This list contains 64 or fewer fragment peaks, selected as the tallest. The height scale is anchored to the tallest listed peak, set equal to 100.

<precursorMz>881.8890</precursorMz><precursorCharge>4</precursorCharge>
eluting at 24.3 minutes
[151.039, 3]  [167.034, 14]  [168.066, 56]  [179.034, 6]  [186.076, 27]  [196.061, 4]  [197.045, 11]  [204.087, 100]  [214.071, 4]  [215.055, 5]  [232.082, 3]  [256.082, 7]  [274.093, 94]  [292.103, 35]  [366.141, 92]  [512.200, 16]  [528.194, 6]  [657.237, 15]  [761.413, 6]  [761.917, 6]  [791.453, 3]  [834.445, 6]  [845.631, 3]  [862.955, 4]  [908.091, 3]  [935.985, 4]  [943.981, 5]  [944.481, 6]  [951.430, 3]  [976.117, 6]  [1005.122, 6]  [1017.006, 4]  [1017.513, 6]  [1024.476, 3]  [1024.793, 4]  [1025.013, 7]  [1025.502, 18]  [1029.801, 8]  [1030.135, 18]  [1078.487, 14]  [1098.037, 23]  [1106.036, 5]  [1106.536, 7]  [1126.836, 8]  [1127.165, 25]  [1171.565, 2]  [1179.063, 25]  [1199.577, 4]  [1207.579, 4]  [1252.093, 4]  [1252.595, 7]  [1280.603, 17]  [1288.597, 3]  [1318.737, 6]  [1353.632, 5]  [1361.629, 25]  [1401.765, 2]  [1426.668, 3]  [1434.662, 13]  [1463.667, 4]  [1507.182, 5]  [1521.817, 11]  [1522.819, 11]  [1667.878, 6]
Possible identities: no peptide assigned
Observed mass: 3523.527 Da

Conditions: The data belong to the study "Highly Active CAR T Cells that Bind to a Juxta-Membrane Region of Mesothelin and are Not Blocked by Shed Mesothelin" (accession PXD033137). Source species: Homo sapiens. The study maps the protease cleavage sites that release shed mesothelin (MSLN) from cells, to support an antibody and CAR T cells that bind the juxta-membrane region. Shed MSLN was immunoaffinity-purified from patient ascites, fractionated and trypsin-digested to identify its C-terminal ends by LC-MS. Recorded for this sample: extract: anti-MSLN affinity-purified shed MSLN, trypsin digest; fraction: fraction 4. The protease used was trypsin. The spectra were recorded on Orbitrap Fusion.